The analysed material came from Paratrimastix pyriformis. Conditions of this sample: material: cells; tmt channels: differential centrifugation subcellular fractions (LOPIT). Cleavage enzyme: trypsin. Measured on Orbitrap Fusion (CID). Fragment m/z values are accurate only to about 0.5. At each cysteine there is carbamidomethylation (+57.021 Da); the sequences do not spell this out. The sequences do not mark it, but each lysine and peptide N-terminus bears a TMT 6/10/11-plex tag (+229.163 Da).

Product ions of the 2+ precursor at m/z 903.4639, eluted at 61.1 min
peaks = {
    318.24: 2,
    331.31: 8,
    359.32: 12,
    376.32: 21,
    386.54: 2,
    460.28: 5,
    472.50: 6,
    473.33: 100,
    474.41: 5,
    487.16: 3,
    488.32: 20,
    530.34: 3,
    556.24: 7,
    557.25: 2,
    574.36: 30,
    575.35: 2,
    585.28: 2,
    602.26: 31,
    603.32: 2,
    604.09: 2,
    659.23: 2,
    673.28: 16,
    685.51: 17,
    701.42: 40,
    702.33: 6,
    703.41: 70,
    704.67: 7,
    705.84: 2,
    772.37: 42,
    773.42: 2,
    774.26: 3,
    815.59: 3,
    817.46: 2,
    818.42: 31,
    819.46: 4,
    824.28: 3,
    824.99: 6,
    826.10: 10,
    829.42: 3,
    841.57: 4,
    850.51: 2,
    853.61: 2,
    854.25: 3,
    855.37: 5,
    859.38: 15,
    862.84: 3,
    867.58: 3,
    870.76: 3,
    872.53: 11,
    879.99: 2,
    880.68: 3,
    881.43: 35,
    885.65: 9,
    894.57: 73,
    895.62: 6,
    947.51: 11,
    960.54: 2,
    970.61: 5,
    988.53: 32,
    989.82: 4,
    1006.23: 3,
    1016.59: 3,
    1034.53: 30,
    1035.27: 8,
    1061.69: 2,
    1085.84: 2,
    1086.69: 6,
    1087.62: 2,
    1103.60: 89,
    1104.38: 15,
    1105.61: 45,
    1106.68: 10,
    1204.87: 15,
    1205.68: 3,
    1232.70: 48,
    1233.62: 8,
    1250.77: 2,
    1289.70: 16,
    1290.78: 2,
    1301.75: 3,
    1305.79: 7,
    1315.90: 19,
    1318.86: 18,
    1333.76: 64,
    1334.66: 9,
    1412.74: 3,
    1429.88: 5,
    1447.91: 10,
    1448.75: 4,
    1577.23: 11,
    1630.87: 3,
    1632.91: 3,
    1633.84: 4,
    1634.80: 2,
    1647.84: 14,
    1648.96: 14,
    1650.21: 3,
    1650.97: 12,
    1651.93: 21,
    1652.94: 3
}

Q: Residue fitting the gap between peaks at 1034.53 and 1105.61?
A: The two peaks differ by 71.08; this matches alanine (A), residue mass 71.04.

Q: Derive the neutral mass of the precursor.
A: 1804.913 Da, the result of (m/z minus 1.00728) times 2.

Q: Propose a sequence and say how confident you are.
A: EENVASEDETPK
Conf.: 0.99

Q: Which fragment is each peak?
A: 376.32 y1; 473.33 y2; 703.41 y4; 818.42 y5; 947.51 y6; 1034.53 y7; 1105.61 y8; 1204.87 y9; 1318.86 y10; 1447.91 y11; 359.32 b1; 488.32 b2; 602.26 b3; 701.42 b4; 772.37 b5; 859.38 b6; 988.53 b7; 1103.60 b8; 1232.70 b9; 1333.76 b10; 685.51 y4-H2O; 1016.59 y7-H2O; 1301.75 y10-NH3; 1429.88 y11-H2O; 585.28 b3-NH3; 841.57 b6-H2O; 970.61 b7-H2O; 1412.74 b11-H2O; 331.31 a1; 460.28 a2; 673.28 a4; 960.54 a7; 574.36 y3 or a3; 894.57 prec-H2O^2+; 603.32 b3 13C; 702.33 b4 13C; 773.42 b5 13C; 819.46 y5 13C; 1106.68 y8 13C; 1205.68 y9 13C; 1233.62 b9 13C; 1334.66 b10 13C; 1448.75 y11 13C

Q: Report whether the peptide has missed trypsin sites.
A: It has none.

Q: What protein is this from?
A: Histone H1/5 (PAPYR_8707, A0ABQ8UA44), residues 5 to 16.

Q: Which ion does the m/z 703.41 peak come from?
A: Ion y4 is the peak at m/z 703.41: the last 4 residues (ETPK), charge 1+.